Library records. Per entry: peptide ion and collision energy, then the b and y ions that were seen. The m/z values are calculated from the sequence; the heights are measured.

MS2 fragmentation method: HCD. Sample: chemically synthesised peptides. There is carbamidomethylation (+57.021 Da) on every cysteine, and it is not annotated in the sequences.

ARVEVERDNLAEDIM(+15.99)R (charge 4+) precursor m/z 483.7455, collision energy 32
175.1190 100 y1
218.1228 26 y3^2+
228.1455 16 b2
228.6319 7 b4^2+
275.6363 11 y4^2+
278.1661 5 b5^2+
322.1544 125 y2
327.2139 5 b3
340.1576 12 y5^2+
394.8790 4 b10^3+
418.5581 4 b11^3+
420.7379 11 b7^2+
432.2182 4 y7^2+
435.2384 108 y3
456.2565 34 b4
478.2514 111 b8^2+
489.2397 9 y8^2+
535.2729 999 b9^2+
535.9227 1 y13^3+
550.2654 205 y4
555.3250 9 b5
591.8149 578 b10^2+
624.8037 1 y10^2+
627.3335 301 b11^2+
679.3079 274 y5
684.3675 10 b6
689.3250 13 y11^2+
691.8548 74 b12^2+
738.8592 2 y12^2+
749.3682 102 b13^2+
750.3451 81 y6
805.9103 1 b14^2+
955.4955 3 b8
1069.5385 3 b9

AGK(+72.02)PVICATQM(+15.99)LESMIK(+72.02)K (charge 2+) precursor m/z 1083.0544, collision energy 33
147.1128 210 y1
329.1819 999 b3
347.2289 399 y2
426.2347 114 b4
460.3130 142 y3
525.3031 209 b5
591.3535 148 y4
638.3872 56 b6
678.3855 194 y5
798.4178 40 b7
807.4280 109 y6
920.5121 80 y7
1047.5358 52 y17^2+
1067.5475 45 y8
1296.6538 144 y10
1367.6909 78 y11

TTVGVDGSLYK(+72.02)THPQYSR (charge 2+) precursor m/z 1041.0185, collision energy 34
175.1190 132 y1
203.1026 144 b2
262.1510 42 y2
302.1711 46 b3
359.1925 134 b4
425.2143 63 y3
553.2729 41 y4
626.3094 38 y9^2+
650.3256 999 y5
754.8782 124 y12^2+
787.3846 290 y6
888.4323 338 y7
890.4366 58 y15^2+
939.9709 60 y16^2+
1088.5483 272 y8
1251.6117 401 y9
1364.6957 210 y10
1431.7114 69 b13
1451.7278 64 y11
1508.7493 283 y12
1623.7761 345 y13
1722.8446 64 y14
1779.8661 98 y15

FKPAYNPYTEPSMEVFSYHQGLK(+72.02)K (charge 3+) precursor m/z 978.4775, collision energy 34
147.1128 520 y1
276.1707 337 b2
304.1656 84 b5^2+
347.2289 751 y2
517.3344 553 y4
590.3115 172 y9^2+
607.3239 118 b5
645.3930 369 y5
721.3668 216 b6
782.4519 948 y6
861.9296 179 y14^2+
945.5153 568 y7
1032.5472 999 y8
1179.6157 819 y9
1211.5731 288 b10
1278.6841 500 y10
1625.7992 121 y13
1722.8519 576 y14

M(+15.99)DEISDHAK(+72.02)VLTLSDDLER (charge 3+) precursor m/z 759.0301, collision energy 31
175.1190 599 y1
209.1264 19 y3^2+
263.0696 567 b2
304.1616 93 y2
367.6694 17 y6^2+
392.1122 486 b3
417.2456 240 y3
422.6607 62 b7^2+
424.2114 84 y7^2+
458.1793 78 b8^2+
505.1963 85 b4
531.2773 57 y9^2+
532.2725 387 y4
558.2373 648 b9^2+
592.2283 10 b5
607.7715 138 b10^2+
647.2995 235 y5
680.8696 16 y11^2+
707.2552 31 b6
714.8374 55 b12^2+
734.3315 999 y6
784.9175 45 y13^2+
842.4310 59 y14^2+
844.3141 4 b7
847.4156 597 y7
885.9471 177 y15^2+
915.3513 81 b8
942.4891 127 y16^2+
948.4633 884 y8
986.4644 37 b17^2+
1007.0104 80 y17^2+
1061.5474 532 y9
1064.5238 188 y18^2+
1115.4674 258 b9
1160.6157 258 y10
1214.5358 165 b10
1327.6199 15 b11
1360.7318 120 y11
1431.7689 65 y12

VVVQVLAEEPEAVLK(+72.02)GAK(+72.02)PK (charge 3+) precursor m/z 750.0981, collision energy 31
147.1128 140 y1
199.1441 286 b2
244.1656 792 y2
298.2125 116 b3
386.7318 157 y6^2+
426.2711 262 b4
443.2738 89 y7^2+
444.2816 458 y3
492.8080 11 y8^2+
515.3188 146 y4
525.3395 131 b5
572.3402 999 y5
638.4236 147 b6
641.3743 176 y11^2+
709.4607 79 b7
770.4169 22 y13^2+
772.4564 602 y6
805.9354 35 y14^2+
838.5033 141 b8
885.5404 579 y7
967.5459 286 b9
984.6088 166 y8
1055.6459 95 y9
1184.6885 41 y10
1264.6783 28 b12
1281.7413 81 y11
1410.7838 10 y12
1476.8308 31 b14